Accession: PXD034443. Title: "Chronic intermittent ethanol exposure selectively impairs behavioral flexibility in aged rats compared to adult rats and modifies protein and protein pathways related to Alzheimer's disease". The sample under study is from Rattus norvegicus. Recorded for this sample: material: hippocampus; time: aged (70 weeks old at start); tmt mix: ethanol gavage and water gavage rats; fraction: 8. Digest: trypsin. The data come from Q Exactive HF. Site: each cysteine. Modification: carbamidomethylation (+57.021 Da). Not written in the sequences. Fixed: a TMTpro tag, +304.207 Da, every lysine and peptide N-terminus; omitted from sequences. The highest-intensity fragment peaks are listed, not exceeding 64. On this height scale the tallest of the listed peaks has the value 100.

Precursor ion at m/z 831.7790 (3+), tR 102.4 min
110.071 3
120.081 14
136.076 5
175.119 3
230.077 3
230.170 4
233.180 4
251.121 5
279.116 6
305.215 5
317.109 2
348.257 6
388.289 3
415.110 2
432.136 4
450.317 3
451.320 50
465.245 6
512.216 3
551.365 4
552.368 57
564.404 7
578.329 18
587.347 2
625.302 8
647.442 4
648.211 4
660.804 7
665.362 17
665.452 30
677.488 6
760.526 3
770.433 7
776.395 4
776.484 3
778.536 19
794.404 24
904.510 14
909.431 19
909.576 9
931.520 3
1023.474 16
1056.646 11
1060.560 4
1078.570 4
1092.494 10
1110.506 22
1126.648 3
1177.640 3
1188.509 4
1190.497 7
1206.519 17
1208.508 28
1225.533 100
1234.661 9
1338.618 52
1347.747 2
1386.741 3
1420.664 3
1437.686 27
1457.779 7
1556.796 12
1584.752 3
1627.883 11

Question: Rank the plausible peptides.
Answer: CLSEDNSDLVFMLLTK (very high)

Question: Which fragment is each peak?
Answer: 120.081 [Imm-F] | 230.077 [int. DN] | 251.121 [int. FM-28] | 279.116 [int. FM] | 305.215 [tag ion] | 317.109 [int. DNS] | 432.136 [int. DNSD] | 451.320 [y1] | 465.245 [b1] | 552.368 [y2] | 578.329 [b2] | 647.442 [y3-18] | 665.362 [b3] | 665.452 [y3] | 760.526 [y4-18] | 776.395 [b4-18] | 778.536 [y4] | 794.404 [b4] | 909.431 [b5] | 909.576 [y5] | 1023.474 [b6] | 1056.646 [y6] | 1092.494 [b7-18] | 1110.506 [b7] | 1208.508 [b8-17] | 1225.533 [b8] | 1338.618 [b9] | 1420.664 [b10-17] | 1437.686 [b10] | 1584.752 [b11]

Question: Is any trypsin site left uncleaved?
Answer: It has none.

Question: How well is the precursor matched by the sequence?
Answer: The theoretical value, m/z 831.7790, yields a relative error of 0.0 ppm.